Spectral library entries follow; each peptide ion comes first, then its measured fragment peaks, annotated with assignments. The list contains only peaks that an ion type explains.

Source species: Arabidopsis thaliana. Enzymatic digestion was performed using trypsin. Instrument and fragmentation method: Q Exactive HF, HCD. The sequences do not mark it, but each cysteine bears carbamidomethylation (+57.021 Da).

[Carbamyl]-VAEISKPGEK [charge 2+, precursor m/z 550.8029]
'129.102': 77 <y1-H2O>;
'130.086': 7 <y1-NH3>;
'143.082': 53 <b1>;
'147.113': 12 <y1>;
'214.120': 29 <b2>;
'284.124': 8 <internal PGE>;
'343.163': 25 <b3>;
'412.223': 10 <y4-H2O>;
'430.228': 100 <y4>;
'435.238': 11 <y8-H2O++>;
'645.351': 59 <y6>;
'758.441': 40 <y7>;
'869.476': 8 <y8-H2O>;
'958.526': 19 <y9>
Match confidence: 85%

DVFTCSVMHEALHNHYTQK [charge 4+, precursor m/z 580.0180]
'120.081': 100 <immonium F>;
'129.102': 15 <y1-H2O>;
'130.086': 8 <y1-NH3>;
'136.075': 3 <immonium Y>;
'147.113': 10 <y1>;
'187.107': 10 <a2>;
'219.149': 19 <internal VF-CO>;
'221.128': 23 <internal FT-CO>;
'226.119': 9 <y5+++>;
'231.113': 8 <internal FT-H2O>;
'247.145': 5 <internal VF>;
'249.124': 9 <internal FT>;
'252.108': 5 <internal HN>;
'257.161': 3 <y2-H2O>;
'258.144': 10 <y2-NH3>;
'267.109': 6 <internal HE>;
'269.107': 11 <internal MH>;
'275.172': 3 <y2>;
'376.220': 12 <y3>;
'398.149': 7 <internal MHE>;
'521.271': 3 <y4-H2O>;
'530.226': 3 <b9-H2O++>;
'539.286': 9 <y4>;
'620.808': 3 <y10++>;
'676.341': 10 <y5>;
'680.823': 6 <y11-NH3++>;
'689.339': 18 <y11++>;
'754.856': 8 <y12++>;
'790.386': 8 <y6>;
'839.399': 6 <y14-NH3++>;
'847.909': 3 <y14++>;
'848.412': 6 <y14++ M+1>;
'927.444': 8 <y7>;
'1040.531': 3 <y8>;
'1111.567': 8 <y9>;
'1240.616': 8 <y10>
Match confidence: 99%

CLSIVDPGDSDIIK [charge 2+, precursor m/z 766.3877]
'129.102': 27 <y1-H2O>;
'130.086': 8 <y1-NH3>;
'133.043': 16 <a1>;
'147.113': 10 <y1>;
'173.129': 9 <internal LS-CO>;
'183.113': 11 <internal LS-H2O>;
'201.124': 11 <internal LS>;
'246.127': 100 <a2>;
'260.197': 3 <y2>;
'270.109': 10 <internal DPG>;
'274.122': 39 <b2>;
'316.151': 3 <internal SDI>;
'343.143': 64 <b3-H2O>;
'357.140': 3 <internal PGDS>;
'361.154': 40 <b3>;
'373.283': 3 <y3>;
'456.226': 13 <b4-H2O>;
'472.167': 28 <internal PGDSD>;
'488.310': 2 <y4>;
'575.342': 14 <y5>;
'585.253': 16 <internal PGDSDI>;
'826.431': 3 <y8-H2O>;
'844.441': 96 <y8>;
'959.471': 11 <y9>;
'1058.537': 11 <y10>;
'1258.650': 3 <y12>
Match confidence: 99%

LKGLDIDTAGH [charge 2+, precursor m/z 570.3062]
'156.077': 100 <y1>;
'195.088': 10 <y2-H2O>;
'213.099': 57 <y2>;
'225.159': 8 <b2-NH3>;
'242.187': 12 <b2>;
'284.136': 27 <y3>;
'286.141': 14 <internal GLD>;
'385.184': 28 <y4>;
'500.214': 30 <y5>;
'513.765': 26 <y10++>;
'613.291': 12 <y6>;
'841.411': 8 <y8>;
'898.428': 42 <y9>
Match confidence: 99%